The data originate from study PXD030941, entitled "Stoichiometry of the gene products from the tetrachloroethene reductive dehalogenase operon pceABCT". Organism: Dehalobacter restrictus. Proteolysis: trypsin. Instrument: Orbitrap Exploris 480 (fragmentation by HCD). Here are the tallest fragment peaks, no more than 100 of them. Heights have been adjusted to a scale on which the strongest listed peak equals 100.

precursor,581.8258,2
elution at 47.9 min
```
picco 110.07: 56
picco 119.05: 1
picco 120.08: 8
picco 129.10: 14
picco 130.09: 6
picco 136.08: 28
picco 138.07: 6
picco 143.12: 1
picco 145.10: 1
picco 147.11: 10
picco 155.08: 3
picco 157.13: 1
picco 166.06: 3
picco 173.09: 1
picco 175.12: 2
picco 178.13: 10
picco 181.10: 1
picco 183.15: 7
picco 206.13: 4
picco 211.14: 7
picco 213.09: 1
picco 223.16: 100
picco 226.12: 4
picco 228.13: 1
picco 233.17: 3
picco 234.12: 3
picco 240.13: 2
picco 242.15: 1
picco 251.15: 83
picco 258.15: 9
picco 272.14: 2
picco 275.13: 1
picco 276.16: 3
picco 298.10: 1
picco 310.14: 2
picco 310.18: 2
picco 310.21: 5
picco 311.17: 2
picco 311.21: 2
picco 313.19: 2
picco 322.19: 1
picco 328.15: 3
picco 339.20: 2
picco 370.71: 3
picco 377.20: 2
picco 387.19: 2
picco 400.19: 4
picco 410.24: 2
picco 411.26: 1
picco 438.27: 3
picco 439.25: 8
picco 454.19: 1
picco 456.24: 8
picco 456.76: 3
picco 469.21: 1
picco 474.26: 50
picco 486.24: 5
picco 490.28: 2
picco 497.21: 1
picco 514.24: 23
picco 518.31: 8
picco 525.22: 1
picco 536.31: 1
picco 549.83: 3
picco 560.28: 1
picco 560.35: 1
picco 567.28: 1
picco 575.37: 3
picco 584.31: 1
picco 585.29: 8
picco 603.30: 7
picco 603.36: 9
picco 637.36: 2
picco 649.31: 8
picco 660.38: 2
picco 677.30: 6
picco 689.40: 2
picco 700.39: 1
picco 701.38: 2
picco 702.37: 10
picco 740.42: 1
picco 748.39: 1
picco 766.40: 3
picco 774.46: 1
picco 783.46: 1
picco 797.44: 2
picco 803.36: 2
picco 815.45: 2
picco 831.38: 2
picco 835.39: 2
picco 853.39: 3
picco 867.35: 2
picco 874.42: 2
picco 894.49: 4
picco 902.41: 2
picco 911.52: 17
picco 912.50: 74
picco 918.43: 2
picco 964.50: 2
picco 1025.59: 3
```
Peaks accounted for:
mz,ion
147.11,y1
276.16,y2
377.20,y3
474.26,y4
603.30,y5
702.37,y6
815.45,y7
912.50,y8
456.76,y8++
1025.59,y9
251.15,b2
560.35,b5
689.40,b6
129.10,y1-H2O
130.09,y1-NH3
258.15,y2-H2O
456.24,y4-H2O
585.29,y5-H2O
797.44,y7-H2O
894.49,y8-H2O
223.16,a2
183.15,int. LP-CO
211.14,int. LP
310.14,int. Q[Deamidated]PT-H2O
310.21,int. PIV
328.15,int. Q[Deamidated]PT
439.25,int. PIVQ[Deamidated]
536.31,int. PIVQ[Deamidated]P
637.36,int. PIVQ[Deamidated]PT
110.07,immonium H
Best candidate: HLPIVQ[Deamidated]PTEK
Match confidence: very high
Modified residues: deamidation on Q6
Formula: C53H87N13O16
Monoisotopic mass: 1161.6394 Da
Precursor mass error: -2.0 ppm
Explained intensity: 67%
Protein's organism: Dehalobacter restrictus